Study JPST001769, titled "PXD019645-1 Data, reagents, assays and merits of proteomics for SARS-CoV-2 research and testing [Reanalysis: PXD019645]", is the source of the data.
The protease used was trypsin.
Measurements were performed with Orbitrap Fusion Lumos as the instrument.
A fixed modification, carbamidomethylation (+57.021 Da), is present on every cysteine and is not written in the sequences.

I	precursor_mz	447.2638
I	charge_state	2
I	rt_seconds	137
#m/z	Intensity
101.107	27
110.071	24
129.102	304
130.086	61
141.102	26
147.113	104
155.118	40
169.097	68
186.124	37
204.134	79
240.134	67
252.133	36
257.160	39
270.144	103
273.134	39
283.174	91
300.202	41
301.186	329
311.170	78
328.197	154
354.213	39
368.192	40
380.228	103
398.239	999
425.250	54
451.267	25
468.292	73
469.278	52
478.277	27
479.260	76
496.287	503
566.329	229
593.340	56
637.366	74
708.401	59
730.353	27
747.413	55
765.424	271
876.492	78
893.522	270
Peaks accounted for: 147.113 (y1), 204.134 (y2), 301.186 (y3), 398.239 (y4), 469.278 (y5), 566.329 (y6), 637.366 (y7), 708.401 (y8), 765.424 (y9), 186.124 (b2), 257.160 (b3), 328.197 (b4), 425.250 (b5), 496.287 (b6), 593.340 (b7), 747.413 (b9), 129.102 (y1-H2O), 130.086 (y1-NH3), 283.174 (y3-H2O), 380.228 (y4-H2O), 169.097 (b2-NH3), 240.134 (b3-NH3), 311.170 (b4-NH3), 478.277 (b6-H2O), 479.260 (b6-NH3), 101.107 (a1), 300.202 (a4), 468.292 (a6), 893.522 (precursor), 252.133 (PPG internal)
Peptide matches:
1. KGAAPAPPGK: 99%
Modifications: none
Elemental formula: C40H68N12O11
Monoisotopic mass: 892.5131 Da
Error: -0.0 ppm
Share of listed intensity explained: 91%
Precursor neutral mass: 892.513 Da
Order not shown by the fragments: none